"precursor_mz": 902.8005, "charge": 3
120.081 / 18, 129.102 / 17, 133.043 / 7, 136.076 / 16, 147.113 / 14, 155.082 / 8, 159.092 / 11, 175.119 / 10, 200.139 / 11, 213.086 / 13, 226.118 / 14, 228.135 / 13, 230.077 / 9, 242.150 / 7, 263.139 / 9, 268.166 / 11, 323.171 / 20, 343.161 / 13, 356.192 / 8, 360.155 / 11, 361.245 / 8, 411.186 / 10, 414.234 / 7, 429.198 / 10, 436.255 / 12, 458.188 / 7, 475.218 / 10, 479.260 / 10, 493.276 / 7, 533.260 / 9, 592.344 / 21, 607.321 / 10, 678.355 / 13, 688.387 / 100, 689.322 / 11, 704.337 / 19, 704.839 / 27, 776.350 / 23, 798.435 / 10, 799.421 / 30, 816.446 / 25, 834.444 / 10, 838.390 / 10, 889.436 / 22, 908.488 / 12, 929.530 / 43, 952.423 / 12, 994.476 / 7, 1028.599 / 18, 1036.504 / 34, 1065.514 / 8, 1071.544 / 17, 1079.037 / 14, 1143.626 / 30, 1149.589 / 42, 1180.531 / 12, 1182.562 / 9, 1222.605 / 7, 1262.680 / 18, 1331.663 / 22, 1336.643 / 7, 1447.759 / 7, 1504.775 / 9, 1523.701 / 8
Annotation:
- y1, 147.113
- y3, 361.245
- y6, 688.387
- y7, 816.446
- y8, 929.530
- y9, 1028.599
- y10, 1143.626
- b5, 479.260
- b6, 592.344
- b9, 834.444
- b10, 994.476
- y7-H2O, 798.435
- y7-NH3, 799.421
- a2, 129.102
- int(PPQ), 323.171
- int(NLD), 343.161
- int(LGNA), 356.192
- int(PTET), 429.198
- int(PPQL), 436.255
- int(DNLD), 458.188
- int(PPQLG), 493.276
- int(PPQLGN), 607.321
- imm(C(cam)), 133.043
ID: GVPPQLGNAC(+57.02)NLDNLDVLQPTETIK
ID confidence: 0.50
Competing matches: GVPPQIGNAC(+57.02)NLDNLDVLQPTETIK (0.50)
I/L variants: identical fragment masses.
Measured neutral mass: 2705.380 Da

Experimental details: Recorded for this sample: organism: Brassica napus; material: rapeseed protein isolate; extract: alkaline extraction, acid precipitation, soluble at pH 7.2, ultrafiltration 3 kDa. The proteins were cleaved with trypsin. Note that the data were acquired on Orbitrap Exploris 480 with HCD fragmentation.